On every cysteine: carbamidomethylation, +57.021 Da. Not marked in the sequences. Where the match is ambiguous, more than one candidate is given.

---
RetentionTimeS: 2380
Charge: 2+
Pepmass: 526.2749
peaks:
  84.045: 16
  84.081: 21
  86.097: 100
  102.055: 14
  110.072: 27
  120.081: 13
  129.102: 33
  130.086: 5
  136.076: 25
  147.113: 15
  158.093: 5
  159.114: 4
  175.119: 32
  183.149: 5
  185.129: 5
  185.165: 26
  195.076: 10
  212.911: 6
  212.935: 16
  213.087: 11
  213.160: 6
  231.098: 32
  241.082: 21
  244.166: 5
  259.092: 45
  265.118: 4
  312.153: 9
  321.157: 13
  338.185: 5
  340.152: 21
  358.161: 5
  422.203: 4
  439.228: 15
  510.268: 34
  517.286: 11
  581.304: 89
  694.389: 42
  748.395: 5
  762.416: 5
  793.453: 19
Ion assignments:
y1: 175.119
y2: 338.185
y3: 439.228
y4: 510.268
y5: 581.304
y6: 694.389
y7: 793.453
b2: 259.092
b3: 358.161
y1-NH3: 158.093
y2-NH3: 321.157
y3-NH3: 422.203
b2-H2O: 241.082
b3-H2O: 340.152
a1: 102.055
a2: 231.098
int(IA): 185.129
int(VI-CO): 185.165
int(VI): 213.160
int(TY): 265.118
imm E-H2O: 84.045
imm L/I: 86.097
imm Y: 136.076
What it could be:
1) EEVIAATYR	very strong
Error: +0.6 ppm
Organism: Dreissena polymorpha
Neutral mass: 1050.535 Da
Order taken from the database: none

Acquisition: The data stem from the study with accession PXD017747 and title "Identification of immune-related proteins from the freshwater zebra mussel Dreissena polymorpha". Biological source: Dreissena polymorpha. The proteins were cleaved with trypsin. The instrument was Q Exactive HF.